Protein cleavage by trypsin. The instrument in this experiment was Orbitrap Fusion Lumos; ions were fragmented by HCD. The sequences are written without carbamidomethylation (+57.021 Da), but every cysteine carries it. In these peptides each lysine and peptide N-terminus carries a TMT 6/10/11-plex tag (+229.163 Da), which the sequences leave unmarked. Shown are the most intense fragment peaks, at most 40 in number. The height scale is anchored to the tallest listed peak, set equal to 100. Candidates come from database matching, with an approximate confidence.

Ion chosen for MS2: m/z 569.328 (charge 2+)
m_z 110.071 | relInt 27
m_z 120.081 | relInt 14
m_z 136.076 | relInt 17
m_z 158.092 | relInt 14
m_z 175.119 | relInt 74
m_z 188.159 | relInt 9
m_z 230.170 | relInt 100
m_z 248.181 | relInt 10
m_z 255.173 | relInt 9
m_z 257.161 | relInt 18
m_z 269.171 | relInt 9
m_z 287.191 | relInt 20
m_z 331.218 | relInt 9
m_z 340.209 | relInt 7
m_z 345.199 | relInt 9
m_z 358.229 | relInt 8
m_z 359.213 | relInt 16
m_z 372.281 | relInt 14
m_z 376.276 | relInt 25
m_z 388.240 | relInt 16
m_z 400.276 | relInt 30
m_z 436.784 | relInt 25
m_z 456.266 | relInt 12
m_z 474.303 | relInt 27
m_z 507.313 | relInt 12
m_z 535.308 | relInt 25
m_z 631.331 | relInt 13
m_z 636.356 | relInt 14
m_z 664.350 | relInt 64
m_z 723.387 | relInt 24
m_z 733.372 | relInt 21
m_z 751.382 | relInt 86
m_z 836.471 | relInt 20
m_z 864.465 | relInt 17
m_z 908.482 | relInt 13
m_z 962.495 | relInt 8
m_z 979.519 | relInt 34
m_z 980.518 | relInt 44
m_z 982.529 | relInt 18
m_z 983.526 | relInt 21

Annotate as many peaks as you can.
- 175.12: y1 +R
- 474.30: y4 +SIV
- 287.19: b1 +G
- 388.24: b2 +T
- 535.31: b3 +F
- 664.35: b4 +E
- 751.38: b5 +S
- 864.47: b6 +I
- 158.09: y1-NH3
- 257.16: y2-NH3
- 733.37: b5-H2O
- 507.31: a3
- 636.36: a4
- 723.39: a5
- 836.47: a6
- 120.08: Imm-F
- 230.17: tag ion

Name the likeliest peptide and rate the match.
1) GTFESIVR - near certain, 99%

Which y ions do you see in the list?
y1 and y4.

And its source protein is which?
Cytoskeleton-associated protein 4 (A0A480YZR2), residues 161 to 168 (not unique: other genes encoding it, 2).